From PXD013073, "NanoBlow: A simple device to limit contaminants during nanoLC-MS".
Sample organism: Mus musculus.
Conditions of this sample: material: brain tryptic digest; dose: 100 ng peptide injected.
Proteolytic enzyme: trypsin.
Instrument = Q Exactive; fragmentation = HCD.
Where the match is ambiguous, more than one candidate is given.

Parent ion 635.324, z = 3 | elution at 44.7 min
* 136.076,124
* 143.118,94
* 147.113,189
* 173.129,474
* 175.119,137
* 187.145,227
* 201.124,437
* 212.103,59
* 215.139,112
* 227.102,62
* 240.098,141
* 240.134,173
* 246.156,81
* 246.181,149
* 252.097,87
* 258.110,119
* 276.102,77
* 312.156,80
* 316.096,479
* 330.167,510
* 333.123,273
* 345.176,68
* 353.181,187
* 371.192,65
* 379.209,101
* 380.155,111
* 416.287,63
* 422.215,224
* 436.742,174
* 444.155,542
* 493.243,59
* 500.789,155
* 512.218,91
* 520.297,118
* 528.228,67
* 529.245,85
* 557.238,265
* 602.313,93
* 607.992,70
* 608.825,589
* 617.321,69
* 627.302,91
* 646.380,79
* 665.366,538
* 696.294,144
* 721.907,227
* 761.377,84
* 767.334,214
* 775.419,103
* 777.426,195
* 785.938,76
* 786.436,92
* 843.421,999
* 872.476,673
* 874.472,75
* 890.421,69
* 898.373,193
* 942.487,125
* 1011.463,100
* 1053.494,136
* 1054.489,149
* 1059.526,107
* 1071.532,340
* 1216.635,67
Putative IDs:
  EGM[Oxidation]QLISEKPETEAVVK (90%)
Elemental formula: C81H138N20O30S; Theoretical neutral mass: 1902.9608 Da; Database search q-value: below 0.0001; Organism: Mus musculus; Stretches of unproven order: E1-M3, S7-E8, T12-E13
Fragment ions:
* 136.076,124 (?)
* 143.118,94 (?)
* 147.113,189 (y1)
* 173.129,474 (y3++)
* 175.119,137 (?)
* 187.145,227 (?)
* 201.124,437 (IS internal)
* 212.103,59 (?)
* 215.139,112 (?)
* 227.102,62 (PE internal)
* 240.098,141 (?)
* 240.134,173 (?)
* 246.156,81 (?)
* 246.181,149 (y2)
* 252.097,87 (?)
* 258.110,119 (?)
* 276.102,77 (M[Oxidation]Q internal)
* 312.156,80 (ISE-H2O internal)
* 316.096,479 (b3-H2O)
* 330.167,510 (ISE internal)
* 333.123,273 (GM[Oxidation]Q internal)
* 345.176,68 (SEK internal)
* 353.181,187 (?)
* 371.192,65 (?)
* 379.209,101 (y7-H2O++)
* 380.155,111 (?)
* 416.287,63 (y4)
* 422.215,224 (?)
* 436.742,174 (y8++)
* 444.155,542 (b4-H2O)
* 493.243,59 (?)
* 500.789,155 (y9++)
* 512.218,91 (?)
* 520.297,118 (?)
* 528.228,67 (PETEA internal)
* 529.245,85 (?)
* 557.238,265 (b5-H2O)
* 602.313,93 (?)
* 607.992,70 (?)
* 608.825,589 (y11++)
* 617.321,69 (?)
* 627.302,91 (PETEAV internal)
* 646.380,79 (y6)
* 665.366,538 (y12++)
* 696.294,144 (?)
* 721.907,227 (y13++)
* 761.377,84 (?)
* 767.334,214 (?)
* 775.419,103 (y7)
* 777.426,195 (y14-NH3++)
* 785.938,76 (y14++)
* 786.436,92 (y14++ M+1)
* 843.421,999 (?)
* 872.476,673 (y8)
* 874.472,75 (?)
* 890.421,69 (?)
* 898.373,193 (?)
* 942.487,125 (?)
* 1011.463,100 (?)
* 1053.494,136 (?)
* 1054.489,149 (?)
* 1059.526,107 (?)
* 1071.532,340 (?)
* 1216.635,67 (y11)